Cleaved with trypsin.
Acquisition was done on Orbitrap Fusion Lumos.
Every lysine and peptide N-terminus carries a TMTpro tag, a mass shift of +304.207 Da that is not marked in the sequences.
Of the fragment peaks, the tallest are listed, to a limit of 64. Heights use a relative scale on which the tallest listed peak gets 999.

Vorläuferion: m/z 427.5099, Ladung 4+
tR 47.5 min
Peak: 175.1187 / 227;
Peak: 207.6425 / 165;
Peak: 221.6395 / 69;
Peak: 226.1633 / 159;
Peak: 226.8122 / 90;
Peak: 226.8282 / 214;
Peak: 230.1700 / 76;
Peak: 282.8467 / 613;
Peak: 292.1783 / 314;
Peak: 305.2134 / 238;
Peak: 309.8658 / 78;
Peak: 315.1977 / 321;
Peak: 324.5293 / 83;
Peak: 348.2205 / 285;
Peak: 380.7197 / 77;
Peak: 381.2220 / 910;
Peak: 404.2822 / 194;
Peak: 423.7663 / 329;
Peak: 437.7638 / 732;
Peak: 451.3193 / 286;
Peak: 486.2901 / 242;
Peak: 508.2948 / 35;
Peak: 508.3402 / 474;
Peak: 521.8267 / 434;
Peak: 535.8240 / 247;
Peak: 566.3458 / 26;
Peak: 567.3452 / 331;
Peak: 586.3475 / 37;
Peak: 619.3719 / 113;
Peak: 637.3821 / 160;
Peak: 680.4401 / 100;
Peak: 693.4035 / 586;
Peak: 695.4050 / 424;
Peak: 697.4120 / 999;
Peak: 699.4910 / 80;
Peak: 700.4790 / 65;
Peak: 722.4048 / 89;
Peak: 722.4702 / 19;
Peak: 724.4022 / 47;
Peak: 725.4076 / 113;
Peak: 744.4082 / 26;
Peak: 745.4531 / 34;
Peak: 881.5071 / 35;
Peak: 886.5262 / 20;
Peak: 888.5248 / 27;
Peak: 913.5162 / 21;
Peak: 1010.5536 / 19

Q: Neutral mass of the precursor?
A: 1706.010 Da, which is the difference m/z − 1.00728 multiplied by 4.

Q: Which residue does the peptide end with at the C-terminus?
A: Lysine, K.

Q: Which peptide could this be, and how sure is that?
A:
* HYRIPVEGK (99%)

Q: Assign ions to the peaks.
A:
451.3193: y1
226.1633: y1^2
508.3402: y2
637.3821: y3
221.6395: b1^2
381.2220: b3^2
437.7638: b4^2
292.1783: b4^3
486.2901: b5^2
324.5293: b5^3
535.8240: b6^2
619.3719: y3-H2O
744.4082: b3-NH3
305.2134: tag ion

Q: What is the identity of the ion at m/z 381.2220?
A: m/z 381.2220, ion b3^2, the first 3 residues (HYR), charge 2+.

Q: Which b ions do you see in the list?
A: b1, b3, b4, b5 and b6.